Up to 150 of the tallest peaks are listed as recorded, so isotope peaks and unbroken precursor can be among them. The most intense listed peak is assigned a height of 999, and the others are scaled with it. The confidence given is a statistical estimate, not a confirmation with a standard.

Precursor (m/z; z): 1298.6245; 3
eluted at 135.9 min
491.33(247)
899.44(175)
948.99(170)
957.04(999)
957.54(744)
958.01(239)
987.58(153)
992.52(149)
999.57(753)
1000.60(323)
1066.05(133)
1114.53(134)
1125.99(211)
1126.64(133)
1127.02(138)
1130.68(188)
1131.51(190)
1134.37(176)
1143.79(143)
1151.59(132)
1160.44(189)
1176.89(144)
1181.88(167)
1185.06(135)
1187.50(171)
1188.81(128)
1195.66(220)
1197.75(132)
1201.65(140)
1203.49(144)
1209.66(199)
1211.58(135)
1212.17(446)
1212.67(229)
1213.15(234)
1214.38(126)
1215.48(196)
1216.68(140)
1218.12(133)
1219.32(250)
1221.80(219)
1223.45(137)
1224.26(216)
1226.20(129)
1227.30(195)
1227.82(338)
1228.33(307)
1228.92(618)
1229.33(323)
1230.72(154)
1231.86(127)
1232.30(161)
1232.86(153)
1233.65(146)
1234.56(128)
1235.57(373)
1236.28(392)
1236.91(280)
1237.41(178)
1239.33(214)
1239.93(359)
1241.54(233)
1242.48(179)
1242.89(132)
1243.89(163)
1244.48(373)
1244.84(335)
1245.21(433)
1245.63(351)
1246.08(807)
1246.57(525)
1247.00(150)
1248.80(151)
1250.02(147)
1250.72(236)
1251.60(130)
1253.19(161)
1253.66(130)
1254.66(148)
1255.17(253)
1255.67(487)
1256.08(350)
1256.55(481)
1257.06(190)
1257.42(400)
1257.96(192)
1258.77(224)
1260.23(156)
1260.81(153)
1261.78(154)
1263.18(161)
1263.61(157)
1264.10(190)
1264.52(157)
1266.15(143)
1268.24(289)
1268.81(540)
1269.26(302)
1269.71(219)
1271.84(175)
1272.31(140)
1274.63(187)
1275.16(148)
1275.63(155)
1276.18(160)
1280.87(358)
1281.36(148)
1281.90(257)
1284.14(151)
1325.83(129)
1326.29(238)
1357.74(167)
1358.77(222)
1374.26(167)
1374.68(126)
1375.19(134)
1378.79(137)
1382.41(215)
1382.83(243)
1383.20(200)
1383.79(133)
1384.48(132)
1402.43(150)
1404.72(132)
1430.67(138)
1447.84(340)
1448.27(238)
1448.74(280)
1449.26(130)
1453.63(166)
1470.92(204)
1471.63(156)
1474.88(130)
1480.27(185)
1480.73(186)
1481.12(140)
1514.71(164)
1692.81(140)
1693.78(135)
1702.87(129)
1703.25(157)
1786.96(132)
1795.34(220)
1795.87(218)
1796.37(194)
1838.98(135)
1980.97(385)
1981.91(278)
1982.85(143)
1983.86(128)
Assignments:
- 999.57: y8
- 1130.68: y9
- 1358.77: y11
- 1471.63: y12
- 1241.54: y20^2
- 1514.71: y22^2
- 491.33: b2
- 957.04: b11^2
- 1066.05: b13^2
- 1212.17: b15^2
- 1268.81: b16^2
- 1382.83: b18^2
- 1448.27: b19^2
- 1000.60: y8 13C
Possible identities:
1) (itraq8)-ADNNFNK(itraq8)EQQN(deam)AFYEILN(deam)MPNLNEEQR 30%
2) (itraq8)-ADNNFNK(itraq8)EQQN(deam)AFYEILNMPNLN(deam)EEQR 10%
3) (itraq8)-ADNNFNK(itraq8)EQQN(deam)AFYEILNMPNLNEEQ(deam)R 10%
4) (itraq8)-ADNNFNK(itraq8)EQQN(deam)AFYEILNMPN(deam)LNEEQR 10%

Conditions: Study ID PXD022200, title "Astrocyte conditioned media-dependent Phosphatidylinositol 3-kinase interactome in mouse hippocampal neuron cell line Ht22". Taxonomy: Mus musculus. The study asks which proteins bind neuronal PI3K in response to astrocyte-secreted signals. Experimental condition: strain: Ht22; material: cells; extract: PI3K p85 immunoprecipitate; mixed channels: astrocyte conditioned media x3, cell-free media x3, blocking-peptide negative control. The sample was digested using trypsin. The peptide ions were fragmented by CID; the mass spectrometer was Orbitrap Fusion. Fragment m/z values are accurate only to about 0.5.